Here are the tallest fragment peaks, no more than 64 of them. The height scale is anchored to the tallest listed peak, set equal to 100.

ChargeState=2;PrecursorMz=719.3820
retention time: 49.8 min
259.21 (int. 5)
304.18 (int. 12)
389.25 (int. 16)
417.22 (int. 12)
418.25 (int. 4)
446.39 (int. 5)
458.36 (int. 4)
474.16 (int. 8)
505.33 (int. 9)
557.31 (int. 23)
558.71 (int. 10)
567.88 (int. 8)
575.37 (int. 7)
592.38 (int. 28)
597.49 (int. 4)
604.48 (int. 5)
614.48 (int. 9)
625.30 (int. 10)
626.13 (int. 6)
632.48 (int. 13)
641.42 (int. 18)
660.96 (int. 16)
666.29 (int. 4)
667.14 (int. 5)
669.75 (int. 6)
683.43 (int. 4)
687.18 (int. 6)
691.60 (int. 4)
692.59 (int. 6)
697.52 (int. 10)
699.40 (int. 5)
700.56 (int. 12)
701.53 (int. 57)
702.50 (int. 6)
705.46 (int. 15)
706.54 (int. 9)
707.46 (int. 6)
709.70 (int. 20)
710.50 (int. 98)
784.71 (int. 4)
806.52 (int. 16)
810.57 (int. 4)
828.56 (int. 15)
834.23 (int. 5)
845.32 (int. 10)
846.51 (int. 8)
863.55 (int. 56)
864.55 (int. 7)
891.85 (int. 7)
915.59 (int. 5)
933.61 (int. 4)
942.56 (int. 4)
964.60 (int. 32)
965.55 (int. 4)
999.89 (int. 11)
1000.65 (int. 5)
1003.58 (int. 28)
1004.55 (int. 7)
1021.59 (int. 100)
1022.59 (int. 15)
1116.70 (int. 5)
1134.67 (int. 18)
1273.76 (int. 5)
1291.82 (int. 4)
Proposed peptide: VGFLGTGTISSEAAK - 0.99
Error: -1.2 ppm
Share of listed intensity explained: 68%
Protein: D-isomer specific 2-hydroxyacid dehydrogenase (CD630_33100, Q180F5)
Annotated peaks:
mz,ion
505.33,y5
592.38,y6
705.46,y7
806.52,y8
863.55,y9
964.60,y10
1021.59,y11
1134.67,y12
567.88,y12(2+)
641.42,y13(2+)
304.18,b3
417.22,b4
632.48,b7
933.61,b10
1291.82,b14
1003.58,y11-H2O
1116.70,y12-H2O
660.96,y14-H2O(2+)
557.31,b6-H2O
614.48,b7-H2O
828.56,b9-H2O
915.59,b10-H2O
1273.76,b14-H2O
389.25,a4
446.39,a5
604.48,a7
710.50,precursor-H2O(2+)
864.55,y9+i
965.55,y10+i
1022.59,y11+i

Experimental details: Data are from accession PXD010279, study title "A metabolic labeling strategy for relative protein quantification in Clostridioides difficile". The sample comes from Clostridioides difficile 630. The peptides come from proteins digested with trypsin. Tandem mass spectra were obtained on LTQ Orbitrap Velos by means of CID fragmentation. Fragment m/z values are accurate only to about 0.5.